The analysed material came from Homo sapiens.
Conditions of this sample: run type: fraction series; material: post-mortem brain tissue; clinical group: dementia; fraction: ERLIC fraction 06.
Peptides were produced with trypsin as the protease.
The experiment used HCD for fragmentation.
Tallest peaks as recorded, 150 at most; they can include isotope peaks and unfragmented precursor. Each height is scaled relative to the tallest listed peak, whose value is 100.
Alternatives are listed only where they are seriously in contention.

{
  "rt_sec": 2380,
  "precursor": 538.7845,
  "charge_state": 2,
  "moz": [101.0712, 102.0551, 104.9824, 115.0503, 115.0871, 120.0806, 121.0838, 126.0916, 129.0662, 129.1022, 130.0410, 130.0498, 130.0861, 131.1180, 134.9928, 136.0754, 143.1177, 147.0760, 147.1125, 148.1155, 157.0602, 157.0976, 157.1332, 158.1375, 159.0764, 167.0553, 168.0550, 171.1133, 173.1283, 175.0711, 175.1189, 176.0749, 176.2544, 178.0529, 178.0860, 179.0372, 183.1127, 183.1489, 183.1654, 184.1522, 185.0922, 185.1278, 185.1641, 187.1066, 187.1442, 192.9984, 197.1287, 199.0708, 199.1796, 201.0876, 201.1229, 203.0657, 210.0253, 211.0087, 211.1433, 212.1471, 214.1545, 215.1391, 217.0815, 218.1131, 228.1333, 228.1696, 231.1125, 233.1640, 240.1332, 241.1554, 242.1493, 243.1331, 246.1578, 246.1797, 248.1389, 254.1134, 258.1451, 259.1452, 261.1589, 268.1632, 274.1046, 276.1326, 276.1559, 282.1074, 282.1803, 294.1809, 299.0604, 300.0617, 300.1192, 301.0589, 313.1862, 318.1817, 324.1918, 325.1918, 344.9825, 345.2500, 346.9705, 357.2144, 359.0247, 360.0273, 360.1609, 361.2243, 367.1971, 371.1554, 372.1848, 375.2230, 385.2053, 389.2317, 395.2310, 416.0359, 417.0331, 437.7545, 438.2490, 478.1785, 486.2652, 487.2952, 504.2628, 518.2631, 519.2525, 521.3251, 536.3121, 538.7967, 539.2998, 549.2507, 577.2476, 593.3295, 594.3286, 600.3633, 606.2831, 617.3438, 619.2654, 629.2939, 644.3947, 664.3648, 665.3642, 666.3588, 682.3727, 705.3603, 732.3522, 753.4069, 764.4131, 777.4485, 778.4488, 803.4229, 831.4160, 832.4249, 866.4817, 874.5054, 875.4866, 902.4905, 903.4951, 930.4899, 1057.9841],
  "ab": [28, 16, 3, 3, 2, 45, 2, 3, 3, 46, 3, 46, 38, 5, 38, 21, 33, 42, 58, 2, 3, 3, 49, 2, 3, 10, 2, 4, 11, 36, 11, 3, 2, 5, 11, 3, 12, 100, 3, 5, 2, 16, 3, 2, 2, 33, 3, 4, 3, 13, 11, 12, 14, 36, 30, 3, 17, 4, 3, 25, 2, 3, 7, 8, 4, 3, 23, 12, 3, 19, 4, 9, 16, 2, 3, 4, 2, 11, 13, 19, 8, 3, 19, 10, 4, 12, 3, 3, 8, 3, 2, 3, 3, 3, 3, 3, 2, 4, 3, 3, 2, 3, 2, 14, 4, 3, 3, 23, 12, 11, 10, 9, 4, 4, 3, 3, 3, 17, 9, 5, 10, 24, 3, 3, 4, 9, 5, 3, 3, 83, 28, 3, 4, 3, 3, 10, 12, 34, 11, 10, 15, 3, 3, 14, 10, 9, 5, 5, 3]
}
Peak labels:
| m/z | ion |
|---|---|
| 147.1125 | y1 +K |
| 276.1559 | y2 +Q(+0.98) |
| 536.3121 | y4 +FL |
| 593.3295 | y5 +G |
| 664.3648 | y6 +A |
| 777.4485 | y7 +I |
| 874.5054 | y8 +P |
| 437.7545 | y8 2+ |
| 203.0657 | b2 +DS |
| 300.1192 | b3 +P |
| 129.1022 | y1-H2O |
| 130.0861 | y1-NH3 |
| 258.1451 | y2-H2O |
| 282.1074 | b3-H2O |
| 175.0711 | a2 |
| 242.1493 | internal IAG |
| 276.1326 | internal AGF |
| 282.1803 | internal PIA |
| 318.1817 | internal GFL |
| 120.0806 | immonium F |
| 121.0838 | immonium F isotope |
| 148.1155 | y1 isotope |
| 176.0749 | a2 isotope |
| 594.3286 | y5 isotope |
| 665.3642 | y6 isotope |
| 778.4488 | y7 isotope |
Call: DSPIAGFLQ(+0.98)K (prob. 99%)
Modified residues: deamidation on Q9
Formula: C49H77N11O16
Theoretical neutral mass: 1075.5550 Da
Precursor error: -0.5 ppm
Explained intensity: 33%
Cleavages seen: 7 of 9
Organism: Homo sapiens
Neutral mass: 1075.554 Da
Stretches of unproven order: D1-S2, F7-L8